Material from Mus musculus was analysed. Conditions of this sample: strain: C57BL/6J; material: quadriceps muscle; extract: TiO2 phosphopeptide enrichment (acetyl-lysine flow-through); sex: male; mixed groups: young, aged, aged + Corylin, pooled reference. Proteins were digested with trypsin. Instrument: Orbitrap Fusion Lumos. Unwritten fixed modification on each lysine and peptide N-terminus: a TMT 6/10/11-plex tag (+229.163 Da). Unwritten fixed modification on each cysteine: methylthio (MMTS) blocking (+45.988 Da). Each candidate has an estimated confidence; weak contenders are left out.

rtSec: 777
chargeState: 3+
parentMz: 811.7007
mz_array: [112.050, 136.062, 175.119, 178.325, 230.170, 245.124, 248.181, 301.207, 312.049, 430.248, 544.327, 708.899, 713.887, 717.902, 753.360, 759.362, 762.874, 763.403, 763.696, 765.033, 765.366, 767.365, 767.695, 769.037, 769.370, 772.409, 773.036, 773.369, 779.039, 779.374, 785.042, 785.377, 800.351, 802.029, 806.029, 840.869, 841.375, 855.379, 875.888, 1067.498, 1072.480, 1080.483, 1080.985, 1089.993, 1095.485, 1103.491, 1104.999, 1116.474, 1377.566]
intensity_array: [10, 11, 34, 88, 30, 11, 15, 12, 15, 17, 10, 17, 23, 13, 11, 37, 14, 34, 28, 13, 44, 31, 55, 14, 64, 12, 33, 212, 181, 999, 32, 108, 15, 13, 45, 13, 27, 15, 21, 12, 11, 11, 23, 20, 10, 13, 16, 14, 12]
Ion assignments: y1 +R 175.12, y9 855.38, y12 +SSS 1116.47, y15 +SSS 1377.57, y17++ +FR 840.87, b1 +A 301.21, b2 +E 430.25, y2-NH3 245.12, precursor-H3PO4+++ 779.04, precursor-NH3+++ 806.03, cleaved tag 230.17
Top hit: AERS(ph)FRSSSSSSSSSSSSASR
How sure: 0.70
Competing matches: AERSFRSSS(ph)SSSSSSSSSASR (prob. 0.05); AERSFRS(ph)SSSSSSSSSSSASR (prob. 0.05)
The doubt is over which residue is modified.
Organism: Mus musculus
Measured neutral mass: 2432.080 Da